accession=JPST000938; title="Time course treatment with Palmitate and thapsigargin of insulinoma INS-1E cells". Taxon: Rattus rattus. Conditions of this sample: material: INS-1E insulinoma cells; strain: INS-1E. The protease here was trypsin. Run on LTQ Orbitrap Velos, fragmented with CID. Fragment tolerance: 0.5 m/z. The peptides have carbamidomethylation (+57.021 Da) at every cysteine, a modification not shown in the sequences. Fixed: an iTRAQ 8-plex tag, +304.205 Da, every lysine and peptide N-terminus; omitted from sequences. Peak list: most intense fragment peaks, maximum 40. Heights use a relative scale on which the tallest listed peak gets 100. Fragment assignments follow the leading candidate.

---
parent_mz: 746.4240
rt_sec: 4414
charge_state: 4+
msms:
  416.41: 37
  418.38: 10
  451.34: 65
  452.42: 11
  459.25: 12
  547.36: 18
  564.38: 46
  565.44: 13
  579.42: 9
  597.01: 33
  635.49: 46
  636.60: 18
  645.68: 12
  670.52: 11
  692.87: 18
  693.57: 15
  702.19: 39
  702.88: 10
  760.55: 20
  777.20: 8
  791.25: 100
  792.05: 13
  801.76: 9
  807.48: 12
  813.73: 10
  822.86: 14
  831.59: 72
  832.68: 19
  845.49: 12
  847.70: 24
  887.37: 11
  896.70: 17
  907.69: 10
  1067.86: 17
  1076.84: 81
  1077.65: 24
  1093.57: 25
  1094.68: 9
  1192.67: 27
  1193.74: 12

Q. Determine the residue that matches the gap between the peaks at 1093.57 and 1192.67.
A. gap=99.10; residue=valine (V); residue mass=99.07

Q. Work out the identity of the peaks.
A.
b12++	791.25
b17++	1076.84
y5	831.59
y1	451.34
y2	564.38
y3	635.49
y10++	702.19
y5++	416.41
b9++	597.01
b9	1192.67
b8	1093.57
b13++	847.70
b5	760.55
y5 isotope	832.68
y3 isotope	636.60
y2-NH3 or b8++	547.36
y12++	822.86
y2 isotope	565.44
b9 isotope	1193.74
y9++	645.68
b10++	670.52
y1 isotope	452.42
b1	418.38
b8 isotope	1094.68

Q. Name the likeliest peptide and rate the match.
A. IGEGVFGEVFQIINDQTPVALK (prob. 99%)